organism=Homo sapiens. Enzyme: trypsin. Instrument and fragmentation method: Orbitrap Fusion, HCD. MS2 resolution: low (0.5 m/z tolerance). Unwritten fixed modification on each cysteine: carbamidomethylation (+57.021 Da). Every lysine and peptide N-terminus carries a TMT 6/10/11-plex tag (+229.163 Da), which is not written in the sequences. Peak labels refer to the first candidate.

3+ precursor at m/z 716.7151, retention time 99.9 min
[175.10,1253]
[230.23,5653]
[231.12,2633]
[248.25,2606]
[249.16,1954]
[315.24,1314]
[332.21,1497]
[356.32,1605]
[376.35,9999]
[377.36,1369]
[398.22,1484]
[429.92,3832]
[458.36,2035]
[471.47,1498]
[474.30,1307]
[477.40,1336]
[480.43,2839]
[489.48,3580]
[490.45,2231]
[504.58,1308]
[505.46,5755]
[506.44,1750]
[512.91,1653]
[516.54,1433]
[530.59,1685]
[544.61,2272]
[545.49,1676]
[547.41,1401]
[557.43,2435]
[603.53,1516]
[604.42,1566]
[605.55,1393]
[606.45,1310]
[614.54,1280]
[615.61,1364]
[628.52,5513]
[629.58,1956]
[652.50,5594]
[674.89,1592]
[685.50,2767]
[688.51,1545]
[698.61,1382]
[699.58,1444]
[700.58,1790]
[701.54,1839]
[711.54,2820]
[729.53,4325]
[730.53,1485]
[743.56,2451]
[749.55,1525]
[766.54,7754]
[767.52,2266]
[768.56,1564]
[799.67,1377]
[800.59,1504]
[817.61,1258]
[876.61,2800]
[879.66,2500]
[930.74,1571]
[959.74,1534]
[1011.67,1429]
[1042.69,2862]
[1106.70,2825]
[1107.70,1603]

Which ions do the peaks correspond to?
y(1) 376.35, y(4) 766.54, y(2) 505.46, y(3) 652.50, b(4) 628.52, b(5) 729.53, b(7)++ 489.48, y(6) 1042.69, b(7)-H2O++ 480.43, b(8) 1106.70, b(5)-H2O 711.54, b(6) 876.61, y(5) 879.66, b(3) 557.43, y(4) 13C 767.52, b(2) 458.36, b(4) 13C 629.58, a(5) or y(9)-H2O++ 701.54, y(2) 13C 506.44, b(8) 13C 1107.70, b(5) 13C 730.53, y(1) 13C 377.36

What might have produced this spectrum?
LDVATM[Oxidation]TEYLNFEK [99%]

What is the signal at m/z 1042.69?
At m/z 1042.69: y(6), corresponding to the last 6 residues (YLNFEK), charge 1+.

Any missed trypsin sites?
None.

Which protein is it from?
Epithelial splicing regulatory protein 1 (ESRP1, Q6NXG1), residues 156 to 169.

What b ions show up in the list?
b2, b3, b4, b5, b6, b7 and b8.